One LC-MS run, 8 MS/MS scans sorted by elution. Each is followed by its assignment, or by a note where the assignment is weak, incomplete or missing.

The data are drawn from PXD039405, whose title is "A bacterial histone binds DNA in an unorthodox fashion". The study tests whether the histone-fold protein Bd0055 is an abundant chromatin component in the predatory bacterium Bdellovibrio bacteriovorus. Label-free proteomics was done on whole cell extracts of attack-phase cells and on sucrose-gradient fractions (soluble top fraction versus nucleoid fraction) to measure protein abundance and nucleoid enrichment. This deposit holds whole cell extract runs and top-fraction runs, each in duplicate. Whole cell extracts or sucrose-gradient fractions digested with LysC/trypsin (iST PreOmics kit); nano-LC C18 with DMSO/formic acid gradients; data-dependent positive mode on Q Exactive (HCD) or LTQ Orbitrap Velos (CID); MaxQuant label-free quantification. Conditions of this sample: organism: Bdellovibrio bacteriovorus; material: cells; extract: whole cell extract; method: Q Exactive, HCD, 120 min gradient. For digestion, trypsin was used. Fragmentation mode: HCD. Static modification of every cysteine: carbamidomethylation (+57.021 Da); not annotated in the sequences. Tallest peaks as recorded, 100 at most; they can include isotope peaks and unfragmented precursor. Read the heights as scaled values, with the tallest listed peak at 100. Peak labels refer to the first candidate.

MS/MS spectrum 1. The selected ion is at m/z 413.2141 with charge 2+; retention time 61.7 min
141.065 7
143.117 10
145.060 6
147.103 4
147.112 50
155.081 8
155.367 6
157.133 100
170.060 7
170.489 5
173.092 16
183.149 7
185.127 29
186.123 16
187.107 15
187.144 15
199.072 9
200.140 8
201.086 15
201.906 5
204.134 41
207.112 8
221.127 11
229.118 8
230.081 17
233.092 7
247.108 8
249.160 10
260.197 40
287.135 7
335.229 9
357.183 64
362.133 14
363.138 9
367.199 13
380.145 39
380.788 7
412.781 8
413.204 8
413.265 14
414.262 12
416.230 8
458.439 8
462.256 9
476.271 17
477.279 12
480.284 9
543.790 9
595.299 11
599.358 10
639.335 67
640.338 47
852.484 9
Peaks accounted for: no assignments
Leading candidate: unassigned

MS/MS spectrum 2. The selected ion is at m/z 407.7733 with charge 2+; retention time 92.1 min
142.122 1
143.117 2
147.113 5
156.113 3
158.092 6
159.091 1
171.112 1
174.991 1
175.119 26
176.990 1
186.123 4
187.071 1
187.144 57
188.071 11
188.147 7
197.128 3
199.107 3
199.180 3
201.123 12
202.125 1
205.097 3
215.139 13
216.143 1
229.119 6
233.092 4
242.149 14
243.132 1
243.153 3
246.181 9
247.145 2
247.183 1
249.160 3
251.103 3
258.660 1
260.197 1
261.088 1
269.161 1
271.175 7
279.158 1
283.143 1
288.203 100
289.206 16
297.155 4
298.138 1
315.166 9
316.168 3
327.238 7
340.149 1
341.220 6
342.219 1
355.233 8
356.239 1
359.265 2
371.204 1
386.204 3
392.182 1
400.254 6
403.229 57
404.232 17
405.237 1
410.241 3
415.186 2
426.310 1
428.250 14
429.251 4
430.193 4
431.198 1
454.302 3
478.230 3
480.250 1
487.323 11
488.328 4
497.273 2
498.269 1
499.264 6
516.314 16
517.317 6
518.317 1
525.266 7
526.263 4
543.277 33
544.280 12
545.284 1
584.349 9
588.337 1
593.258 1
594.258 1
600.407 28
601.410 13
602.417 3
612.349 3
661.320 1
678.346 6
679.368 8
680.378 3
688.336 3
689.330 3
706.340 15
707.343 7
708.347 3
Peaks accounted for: y1 +K at 147.113; y2 +L at 260.197; b2 +VA at 171.112; b3 +A at 242.149; b4 +L at 355.233; b5 +V at 454.302; a2 at 143.117; a4 at 327.238; a5 at 426.310; b3 iso1 at 243.153; b4 iso1 at 356.239
Leading candidate: VAALVTLK, probability 0.65
Probable co-eluting peptide: KGELDYLDLR, 3+, precursor 407.89. Ions: y1 at 175.119; b2 at 186.123; y2 at 288.203; b3 at 315.166; y3 at 403.229; b4 at 428.250; y4 at 516.314; b5 at 543.277; b6 at 706.340

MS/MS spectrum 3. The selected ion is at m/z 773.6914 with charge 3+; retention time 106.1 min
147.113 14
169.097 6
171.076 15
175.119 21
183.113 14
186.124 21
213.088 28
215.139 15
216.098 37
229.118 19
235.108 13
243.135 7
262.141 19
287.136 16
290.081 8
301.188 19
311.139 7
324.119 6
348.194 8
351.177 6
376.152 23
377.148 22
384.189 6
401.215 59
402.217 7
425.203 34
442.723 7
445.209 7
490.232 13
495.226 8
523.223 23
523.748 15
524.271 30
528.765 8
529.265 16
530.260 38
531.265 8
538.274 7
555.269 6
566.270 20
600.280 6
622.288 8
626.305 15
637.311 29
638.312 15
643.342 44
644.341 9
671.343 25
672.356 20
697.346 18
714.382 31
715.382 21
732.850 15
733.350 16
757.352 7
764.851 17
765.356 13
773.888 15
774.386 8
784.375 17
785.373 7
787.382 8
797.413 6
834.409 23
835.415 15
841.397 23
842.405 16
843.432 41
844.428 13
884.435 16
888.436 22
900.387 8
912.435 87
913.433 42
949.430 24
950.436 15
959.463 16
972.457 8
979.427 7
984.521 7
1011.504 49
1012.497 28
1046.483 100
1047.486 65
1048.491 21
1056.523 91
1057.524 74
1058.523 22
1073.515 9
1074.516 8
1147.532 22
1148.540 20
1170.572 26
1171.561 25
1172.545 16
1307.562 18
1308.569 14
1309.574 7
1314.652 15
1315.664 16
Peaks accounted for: no assignments
Leading candidate: not identified
Some peaks fit a peptide that may have been co-isolated: IEGGTFGYCEETEEAIEPER, 3+, precursor 772.67. Ions: y1 at 175.119; b2 at 243.135; y3 at 401.215; y4 at 530.260; y5 at 643.342; y6 at 714.382; y8 at 972.457; y9 at 1073.515

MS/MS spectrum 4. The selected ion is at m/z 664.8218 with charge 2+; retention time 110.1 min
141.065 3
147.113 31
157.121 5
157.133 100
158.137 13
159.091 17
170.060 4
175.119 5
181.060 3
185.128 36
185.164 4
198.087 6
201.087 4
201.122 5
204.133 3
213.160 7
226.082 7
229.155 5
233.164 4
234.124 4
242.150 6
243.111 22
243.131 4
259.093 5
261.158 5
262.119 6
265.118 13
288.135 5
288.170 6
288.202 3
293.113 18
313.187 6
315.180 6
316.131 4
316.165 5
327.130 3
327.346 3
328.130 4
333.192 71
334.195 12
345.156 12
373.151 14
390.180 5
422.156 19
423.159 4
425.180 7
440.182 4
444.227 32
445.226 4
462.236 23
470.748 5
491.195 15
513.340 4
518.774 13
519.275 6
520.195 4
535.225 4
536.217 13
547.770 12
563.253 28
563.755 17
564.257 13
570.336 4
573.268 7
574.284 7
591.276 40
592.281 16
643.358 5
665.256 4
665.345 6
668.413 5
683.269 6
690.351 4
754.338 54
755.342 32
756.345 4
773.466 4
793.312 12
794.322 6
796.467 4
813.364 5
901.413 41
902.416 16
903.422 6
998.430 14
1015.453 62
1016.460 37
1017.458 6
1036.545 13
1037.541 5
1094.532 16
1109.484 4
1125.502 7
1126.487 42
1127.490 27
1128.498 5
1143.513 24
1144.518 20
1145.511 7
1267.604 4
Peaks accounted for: no assignments
Leading candidate: unidentified

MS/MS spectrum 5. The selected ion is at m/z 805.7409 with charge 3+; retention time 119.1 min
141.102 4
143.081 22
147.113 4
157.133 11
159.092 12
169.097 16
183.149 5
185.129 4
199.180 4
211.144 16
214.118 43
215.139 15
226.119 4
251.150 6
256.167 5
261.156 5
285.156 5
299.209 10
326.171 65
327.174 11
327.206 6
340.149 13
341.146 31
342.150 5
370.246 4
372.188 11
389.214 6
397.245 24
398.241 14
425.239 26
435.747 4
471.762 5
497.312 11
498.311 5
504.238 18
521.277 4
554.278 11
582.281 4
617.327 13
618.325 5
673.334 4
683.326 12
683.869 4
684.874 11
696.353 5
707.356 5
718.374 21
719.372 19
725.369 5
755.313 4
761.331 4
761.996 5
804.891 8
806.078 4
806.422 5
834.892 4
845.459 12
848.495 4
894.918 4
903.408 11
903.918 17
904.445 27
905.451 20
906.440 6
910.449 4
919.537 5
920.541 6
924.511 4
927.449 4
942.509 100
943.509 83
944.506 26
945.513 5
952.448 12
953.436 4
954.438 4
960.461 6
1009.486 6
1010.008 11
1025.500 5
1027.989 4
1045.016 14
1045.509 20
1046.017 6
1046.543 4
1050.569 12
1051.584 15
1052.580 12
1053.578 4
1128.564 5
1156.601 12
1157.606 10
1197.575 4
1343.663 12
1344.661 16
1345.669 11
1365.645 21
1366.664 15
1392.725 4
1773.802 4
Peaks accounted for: no assignments
Leading candidate: no confident match

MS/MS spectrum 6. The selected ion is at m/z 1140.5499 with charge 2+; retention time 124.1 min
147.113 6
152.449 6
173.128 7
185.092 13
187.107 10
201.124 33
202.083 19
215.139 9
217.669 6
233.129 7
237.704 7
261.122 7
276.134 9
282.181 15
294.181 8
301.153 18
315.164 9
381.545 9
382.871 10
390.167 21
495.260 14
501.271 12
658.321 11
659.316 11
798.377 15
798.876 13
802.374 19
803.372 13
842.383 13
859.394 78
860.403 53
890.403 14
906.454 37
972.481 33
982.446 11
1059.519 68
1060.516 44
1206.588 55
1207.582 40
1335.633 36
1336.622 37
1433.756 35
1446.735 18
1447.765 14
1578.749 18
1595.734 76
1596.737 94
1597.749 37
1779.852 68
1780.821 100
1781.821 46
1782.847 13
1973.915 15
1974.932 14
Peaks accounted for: no assignments
Leading candidate: no reliable match

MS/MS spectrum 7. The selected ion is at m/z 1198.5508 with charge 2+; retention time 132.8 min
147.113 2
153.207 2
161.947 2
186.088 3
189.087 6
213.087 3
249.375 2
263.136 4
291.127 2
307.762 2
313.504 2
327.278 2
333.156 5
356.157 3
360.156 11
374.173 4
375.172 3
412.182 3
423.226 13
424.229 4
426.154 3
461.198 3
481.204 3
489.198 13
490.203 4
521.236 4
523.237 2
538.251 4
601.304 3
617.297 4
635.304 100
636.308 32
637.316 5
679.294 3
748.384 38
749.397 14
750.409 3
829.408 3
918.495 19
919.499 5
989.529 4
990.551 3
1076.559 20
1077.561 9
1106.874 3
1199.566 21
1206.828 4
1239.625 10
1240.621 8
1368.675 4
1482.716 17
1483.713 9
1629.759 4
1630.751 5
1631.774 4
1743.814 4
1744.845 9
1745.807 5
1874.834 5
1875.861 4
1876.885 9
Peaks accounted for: no assignments
Leading candidate: none found

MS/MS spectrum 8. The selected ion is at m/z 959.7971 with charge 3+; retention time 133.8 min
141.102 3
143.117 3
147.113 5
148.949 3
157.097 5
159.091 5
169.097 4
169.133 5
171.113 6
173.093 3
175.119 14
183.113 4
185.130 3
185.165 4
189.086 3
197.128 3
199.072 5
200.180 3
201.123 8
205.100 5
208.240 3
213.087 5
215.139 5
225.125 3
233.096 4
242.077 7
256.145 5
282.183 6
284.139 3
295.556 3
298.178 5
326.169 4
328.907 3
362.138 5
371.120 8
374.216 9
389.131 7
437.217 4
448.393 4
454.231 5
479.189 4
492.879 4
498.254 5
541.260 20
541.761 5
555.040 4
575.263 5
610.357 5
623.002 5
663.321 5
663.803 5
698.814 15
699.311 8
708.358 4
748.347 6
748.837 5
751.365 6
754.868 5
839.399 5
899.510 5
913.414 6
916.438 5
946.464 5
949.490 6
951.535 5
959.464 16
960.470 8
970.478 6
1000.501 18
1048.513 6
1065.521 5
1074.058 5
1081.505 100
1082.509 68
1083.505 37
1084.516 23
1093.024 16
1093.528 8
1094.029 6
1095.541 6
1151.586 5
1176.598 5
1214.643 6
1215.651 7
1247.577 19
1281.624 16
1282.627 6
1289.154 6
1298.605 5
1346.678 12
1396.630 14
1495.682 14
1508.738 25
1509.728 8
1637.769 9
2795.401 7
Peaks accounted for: no assignments
Leading candidate: not identified